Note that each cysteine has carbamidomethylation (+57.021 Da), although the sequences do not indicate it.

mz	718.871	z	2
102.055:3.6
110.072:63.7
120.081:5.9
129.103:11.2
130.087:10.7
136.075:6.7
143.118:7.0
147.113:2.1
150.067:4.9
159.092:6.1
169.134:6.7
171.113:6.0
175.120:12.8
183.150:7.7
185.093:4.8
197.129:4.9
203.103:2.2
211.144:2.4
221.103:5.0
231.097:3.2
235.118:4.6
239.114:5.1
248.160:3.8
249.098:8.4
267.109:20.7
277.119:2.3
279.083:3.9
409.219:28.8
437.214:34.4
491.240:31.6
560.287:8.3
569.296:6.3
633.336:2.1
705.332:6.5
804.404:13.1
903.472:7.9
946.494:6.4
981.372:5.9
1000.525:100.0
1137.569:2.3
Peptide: GLEHPVVVDVGCR 99%
Bond coverage: 8 of 12
Observed mass: 1435.727 Da
Residues whose order the peaks leave open: G1-L2, V8-D9, V10-C12
Annotation:
102.055:3.6 imm E
110.072:63.7 imm H
120.081:5.9 ?
129.103:11.2 ?
130.087:10.7 ?
136.075:6.7 ?
143.118:7.0 a2
147.113:2.1 ?
150.067:4.9 ?
159.092:6.1 ?
169.134:6.7 internal-PV-CO
171.113:6.0 b2
175.120:12.8 y1
183.150:7.7 ?
185.093:4.8 ?
197.129:4.9 internal-PV
203.103:2.2 ?
211.144:2.4 ?
221.103:5.0 ?
231.097:3.2 ?
235.118:4.6 internal-HP
239.114:5.1 internal-EH-CO
248.160:3.8 ?
249.098:8.4 internal-EH-H2O
267.109:20.7 internal-EH
277.119:2.3 ?
279.083:3.9 ?
409.219:28.8 a4
437.214:34.4 b4
491.240:31.6 y4
560.287:8.3 y10-H2O^2
569.296:6.3 y10^2
633.336:2.1 b6
705.332:6.5 y6
804.404:13.1 y7
903.472:7.9 y8
946.494:6.4 b9
981.372:5.9 ?
1000.525:100.0 y9
1137.569:2.3 ?

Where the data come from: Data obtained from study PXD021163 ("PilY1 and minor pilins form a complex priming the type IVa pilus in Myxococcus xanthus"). Taxonomy: Myxococcus xanthus DK 1622. The study asks how PilY1 and four minor pilins contribute to type IVa pilus extension in Myxococcus xanthus. Label-free proteomics was used on whole-cell extracts of cells grown on CTT agar and on pull-downs of tagged PilY1.3 or PilW3 against tagged GFP controls, to find interaction partners within the pilus machine. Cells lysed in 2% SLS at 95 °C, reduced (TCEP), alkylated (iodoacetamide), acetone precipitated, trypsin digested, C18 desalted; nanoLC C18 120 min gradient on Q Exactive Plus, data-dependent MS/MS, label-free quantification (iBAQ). Conditions of this sample: strain: DK1622 derivative. The proteins underwent trypsin digestion.